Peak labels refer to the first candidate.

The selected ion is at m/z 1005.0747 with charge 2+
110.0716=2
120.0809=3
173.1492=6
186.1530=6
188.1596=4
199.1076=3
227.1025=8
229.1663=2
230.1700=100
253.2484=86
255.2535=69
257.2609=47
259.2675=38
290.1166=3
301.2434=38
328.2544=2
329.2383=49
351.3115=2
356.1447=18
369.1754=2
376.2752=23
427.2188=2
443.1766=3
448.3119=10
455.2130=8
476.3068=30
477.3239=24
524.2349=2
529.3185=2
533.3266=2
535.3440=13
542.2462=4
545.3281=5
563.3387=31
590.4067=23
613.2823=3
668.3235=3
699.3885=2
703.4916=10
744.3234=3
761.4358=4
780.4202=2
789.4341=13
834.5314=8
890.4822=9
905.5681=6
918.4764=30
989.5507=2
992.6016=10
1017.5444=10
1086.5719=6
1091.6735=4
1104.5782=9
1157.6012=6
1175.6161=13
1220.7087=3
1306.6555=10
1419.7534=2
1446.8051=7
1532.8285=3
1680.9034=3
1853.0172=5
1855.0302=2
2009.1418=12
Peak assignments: 376.28 y1, 477.32 y2, 590.41 y3, 703.49 y4, 834.53 y5, 905.57 y6, 992.60 y7, 1091.67 y8, 1220.71 y9, 1446.81 y11, 1680.90 y13, 329.24 b1, 476.31 b2, 563.34 b3, 789.43 b5, 918.48 b6, 1017.54 b7, 1104.58 b8, 1175.62 b9, 1306.66 b10, 1532.83 b12, 545.33 b3-H2O, 1086.57 b8-H2O, 1157.60 b9-H2O, 301.24 a1, 448.31 a2, 535.34 a3, 761.44 a5, 890.48 a6, 989.55 a7, 2009.14 precursor, 199.11 int(PE-CO), 227.10 int(PE), 290.12 int(SAM), 356.14 int(PEE), 443.18 int(SPEE), 455.21 int(PEEV), 542.25 int(PEEVS), 613.28 int(PEEVSA), 120.08 Imm-F, 230.17 intact tag
Best candidate: [TMT6plex]-VFSPEEVSAMILTK[TMT6plex]
Certainty: 0.99
Mods: a TMT 6/10/11-plex tag on the N-terminus and a TMT 6/10/11-plex tag on K14 | Cleavages seen: 12 of 13 | Protein match: Luminal-binding protein 4 (KIW84_070671, A0A9D4ZUR5) | Organism: Pisum sativum | Residues whose order the peaks leave open: P4-E5

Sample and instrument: Species: Lathyrus oleraceus subsp. oleraceus. Experimental condition: material: seed protein isolate. Digestion protease: trypsin. The instrument used was Q Exactive.